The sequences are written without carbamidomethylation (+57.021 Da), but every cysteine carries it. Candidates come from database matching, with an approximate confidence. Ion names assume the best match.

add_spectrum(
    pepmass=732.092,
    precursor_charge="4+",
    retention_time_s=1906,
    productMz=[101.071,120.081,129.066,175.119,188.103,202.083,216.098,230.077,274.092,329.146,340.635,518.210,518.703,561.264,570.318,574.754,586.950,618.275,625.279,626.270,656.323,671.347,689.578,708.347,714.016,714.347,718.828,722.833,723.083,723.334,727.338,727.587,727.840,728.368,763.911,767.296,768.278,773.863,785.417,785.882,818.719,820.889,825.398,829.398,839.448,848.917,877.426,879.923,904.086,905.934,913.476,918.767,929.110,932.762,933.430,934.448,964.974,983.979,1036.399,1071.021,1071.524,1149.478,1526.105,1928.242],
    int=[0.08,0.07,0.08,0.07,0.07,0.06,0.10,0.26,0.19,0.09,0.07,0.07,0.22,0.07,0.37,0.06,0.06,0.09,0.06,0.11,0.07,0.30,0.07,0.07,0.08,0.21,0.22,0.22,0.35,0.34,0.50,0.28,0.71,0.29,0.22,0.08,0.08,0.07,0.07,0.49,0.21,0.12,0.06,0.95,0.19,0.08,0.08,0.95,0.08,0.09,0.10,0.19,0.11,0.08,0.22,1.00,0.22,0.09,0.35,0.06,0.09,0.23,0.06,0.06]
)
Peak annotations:
  175.119 y1 +R
  570.318 y10^2+
  671.347 y12^2+ +SD
  728.368 y13^2+ +N
  785.882 y14^2+ +D
  829.398 y15^2+ +S
  879.923 y16^2+ +T
  586.950 y16^3+
  964.974 y18^2+ +GL
  714.016 y20^3+ +PN
  932.762 y26^3+
  216.098 b2 +QS
  820.889 y15-NH3^2+
  340.635 b6-H2O^2+
  767.296 b7-H2O
  768.278 b7-NH3
  1036.399 b10-NH3
  518.210 b10-H2O^2+
  518.703 b10-NH3^2+
  1149.478 b11-NH3
  574.754 b11-H2O^2+
  625.279 b12-H2O^2+
  101.071 a1
  188.103 a2
  727.338 precursor-H2O^4+
  727.587 precursor-NH3^4+
  202.083 internal NS
  230.077 internal DN
  714.347 y20^3+ iso1
  727.840 precursor-NH3^4+ iso1
Candidates:
* QSSEEHSPNGLTSDNSDGQGERPLNLR via the M+1 peak	possible, 45%
* QSSEEHSPN[+0.9840]GLTSDNSDGQGERPLNLR	possible, 40%
Protein: NGFI-A-binding protein 1 (NAB1, Q13506)

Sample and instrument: Origin (species): Homo sapiens. Recorded for this sample: strain: U2OS; material: cells; extract: SUMO-modified peptides enriched; method: Q Exactive HF, fractionated; fraction: fraction 2. Proteins were proteolysed with trypsin. Fragmented by HCD.